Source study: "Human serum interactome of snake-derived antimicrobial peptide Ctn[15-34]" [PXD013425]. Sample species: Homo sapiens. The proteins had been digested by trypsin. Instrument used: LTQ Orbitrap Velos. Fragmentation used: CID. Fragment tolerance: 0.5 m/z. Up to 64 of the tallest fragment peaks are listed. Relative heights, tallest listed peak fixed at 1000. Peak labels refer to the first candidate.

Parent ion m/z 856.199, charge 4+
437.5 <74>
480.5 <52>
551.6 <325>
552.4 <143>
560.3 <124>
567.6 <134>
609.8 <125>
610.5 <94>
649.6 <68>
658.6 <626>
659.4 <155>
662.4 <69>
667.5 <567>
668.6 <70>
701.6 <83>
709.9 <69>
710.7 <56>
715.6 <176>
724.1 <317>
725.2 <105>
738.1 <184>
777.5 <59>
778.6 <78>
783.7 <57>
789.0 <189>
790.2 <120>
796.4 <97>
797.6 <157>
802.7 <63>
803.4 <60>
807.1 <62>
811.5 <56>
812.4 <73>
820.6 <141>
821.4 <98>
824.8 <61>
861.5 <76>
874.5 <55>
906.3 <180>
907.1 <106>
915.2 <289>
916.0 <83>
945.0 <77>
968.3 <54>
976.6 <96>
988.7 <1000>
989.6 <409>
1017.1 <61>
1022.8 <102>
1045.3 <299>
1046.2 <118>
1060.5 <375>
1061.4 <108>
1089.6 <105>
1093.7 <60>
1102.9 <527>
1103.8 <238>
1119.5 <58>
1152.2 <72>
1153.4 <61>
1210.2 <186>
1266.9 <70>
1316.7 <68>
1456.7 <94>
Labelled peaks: y6 at 662.4; y8 at 861.5; y9 at 976.6; y10 at 1089.6; y14^2 at 738.1; y16^3 at 567.6; y17^2 at 915.2; y18^2 at 988.7; y19^2 at 1045.3; y21^2 at 1152.2; b9 at 1119.5; b9^2 at 560.3; b11^2 at 667.5; b12^2 at 724.1; b13^2 at 797.6; b27^3 at 1022.8; b28^3 at 1060.5; y14-H2O at 1456.7; y20-H2O^2 at 1093.7; b7-NH3 at 874.5; b10^2 or y11^2 at 609.8; y20^2 or b19^2 at 1102.9
Proposed peptide: QLVHHFEIDVDIFEPQGISKLDAQASFLPK [firm]
Formula: C158H241N39O46; Share of listed intensity explained: 49%; Backbone bonds with an ion: 12 of 29; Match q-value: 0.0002; Species: Homo sapiens; Order not fixed by the main ion series: Q1-D9, V10-D11, P15-Q16, G17-K20, A23-Q24, A25-F27, P29-K30